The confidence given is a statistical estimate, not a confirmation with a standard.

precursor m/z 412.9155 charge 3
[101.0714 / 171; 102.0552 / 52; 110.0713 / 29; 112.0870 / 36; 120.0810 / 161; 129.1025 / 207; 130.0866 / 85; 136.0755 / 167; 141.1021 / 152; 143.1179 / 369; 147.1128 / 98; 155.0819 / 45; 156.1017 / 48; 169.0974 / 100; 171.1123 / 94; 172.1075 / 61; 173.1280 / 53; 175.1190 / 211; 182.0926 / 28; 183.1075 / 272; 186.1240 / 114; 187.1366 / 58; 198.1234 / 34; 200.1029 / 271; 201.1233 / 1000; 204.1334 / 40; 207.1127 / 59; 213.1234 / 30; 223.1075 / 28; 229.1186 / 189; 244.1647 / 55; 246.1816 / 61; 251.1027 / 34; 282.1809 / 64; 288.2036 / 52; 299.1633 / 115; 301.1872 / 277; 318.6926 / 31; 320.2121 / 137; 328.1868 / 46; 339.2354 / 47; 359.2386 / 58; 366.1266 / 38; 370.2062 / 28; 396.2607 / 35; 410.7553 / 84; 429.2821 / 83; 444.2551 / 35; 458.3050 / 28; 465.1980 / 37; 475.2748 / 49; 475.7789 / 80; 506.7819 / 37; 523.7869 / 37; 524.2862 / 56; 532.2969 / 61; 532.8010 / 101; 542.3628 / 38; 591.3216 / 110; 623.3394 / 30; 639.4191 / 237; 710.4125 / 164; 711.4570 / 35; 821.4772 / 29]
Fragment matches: 147.1128 (y1 +K) | 244.1647 (y2 +P) | 429.2821 (y3 +K[Carbamidomethyl]) | 542.3628 (y4 +L) | 639.4191 (y5 +P) | 320.2121 (y5 2+) | 229.1186 (b2 +DL) | 328.1868 (b3 +V) | 129.1025 (y1-H2O) | 130.0866 (y1-NH3) | 201.1233 (a2) | 282.1809 (int. APL) | 370.2062 (int. VAQA) | 396.2607 (int. PLK[Carbamidomethyl]) | 101.0714 (imm. Q)
Top candidate: DLVAQAPLK[Carbamidomethyl]PK, medium, 65%

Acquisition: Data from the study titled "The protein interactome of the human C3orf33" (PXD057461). Source species: Homo sapiens. The study maps the protein interaction partners of the poorly characterised human protein C3orf33. U2OS cells stably expressing C3orf33 with an N-terminal or C-terminal 3xFlag tag were used for anti-Flag affinity purification followed by mass spectrometry. Sample conditions: strain: U2OS; material: cells; genotype: stable expression of 3xFlag-tagged C3orf33; treatment: anti-Flag affinity purification; medium: DMEM high glucose with 10% FBS; extract: anti-Flag bead eluate (3xFlag peptide competition). Peptides were generated by digestion with trypsin. Instrument used: Q Exactive.